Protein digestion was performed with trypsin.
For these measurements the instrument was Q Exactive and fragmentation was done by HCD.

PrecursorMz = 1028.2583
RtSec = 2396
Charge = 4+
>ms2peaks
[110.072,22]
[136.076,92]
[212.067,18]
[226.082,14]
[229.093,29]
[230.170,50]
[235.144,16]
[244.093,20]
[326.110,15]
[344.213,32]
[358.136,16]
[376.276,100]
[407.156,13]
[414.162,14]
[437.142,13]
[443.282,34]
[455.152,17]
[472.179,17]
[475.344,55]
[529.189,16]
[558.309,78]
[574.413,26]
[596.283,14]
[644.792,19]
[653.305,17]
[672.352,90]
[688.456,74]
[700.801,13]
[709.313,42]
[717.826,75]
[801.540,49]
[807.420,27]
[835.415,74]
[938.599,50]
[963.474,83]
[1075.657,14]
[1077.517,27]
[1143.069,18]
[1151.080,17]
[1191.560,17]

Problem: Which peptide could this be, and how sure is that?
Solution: (tmt)-NVDNYQNNNEYVIPSNDDNNQINNHHINVVK(tmt) (secure, 99%)

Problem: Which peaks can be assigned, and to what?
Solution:
110.072 imm(H)
136.076 imm(Y)
226.082 internal-NE-H2O
229.093 internal-NN
230.170 cleaved tag
244.093 internal-NE
344.213 b1
358.136 internal-NNE
376.276 y1
407.156 internal-NEY
414.162 internal-PSND
443.282 b2
472.179 internal-NNNE
475.344 y2
529.189 internal-PSNDD
558.309 b3
574.413 y3
672.352 b4
688.456 y4
801.540 y5
807.420 a5
835.415 b5
938.599 y6
963.474 b6
1075.657 y7
1077.517 b7
1151.080 y18^2
1191.560 b8

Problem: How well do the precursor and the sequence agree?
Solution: The error is +1.2 ppm, given a calculated m/z of 1028.2571.

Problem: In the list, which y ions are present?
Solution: y1, y2, y3, y4, y5, y6, y7 and y18.